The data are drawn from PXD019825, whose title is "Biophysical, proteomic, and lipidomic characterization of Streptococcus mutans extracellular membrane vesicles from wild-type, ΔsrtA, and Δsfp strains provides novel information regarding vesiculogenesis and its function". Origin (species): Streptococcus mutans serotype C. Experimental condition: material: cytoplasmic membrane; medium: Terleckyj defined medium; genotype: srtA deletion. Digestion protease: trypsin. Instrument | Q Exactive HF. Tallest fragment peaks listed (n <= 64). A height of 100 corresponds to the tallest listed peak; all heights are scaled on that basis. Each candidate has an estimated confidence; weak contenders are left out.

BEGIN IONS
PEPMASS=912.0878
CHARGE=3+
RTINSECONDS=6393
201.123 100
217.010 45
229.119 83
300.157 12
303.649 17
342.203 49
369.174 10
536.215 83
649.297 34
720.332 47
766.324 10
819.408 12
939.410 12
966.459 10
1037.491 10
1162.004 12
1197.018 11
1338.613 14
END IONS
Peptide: DIIADSIEAAM(+15.99)GGHNADAFVAIGGC(+57.02)DK
Confidence in the match: probable
Modified residues: oxidation on M11 and carbamidomethylation on C25 | Molecular formula: C114H180N32O42S2 | Calculated mass: 2733.2374 Da | Share of listed intensity explained: 81% | Bond coverage: 9 of 26 | Neutral mass: 2733.242 Da | Order not shown by the fragments: D1-I2, A4-E8, A9-D17, G23-K27
Ion assignments: 536.215 y5+, 649.297 y6+, 720.332 y7+, 819.408 y8+, 966.459 y9+, 1037.491 y10+, 939.410 y19++, 1197.018 y24++, 229.119 b2+, 342.203 b3+, 201.123 a2+, 300.157 internal-IAD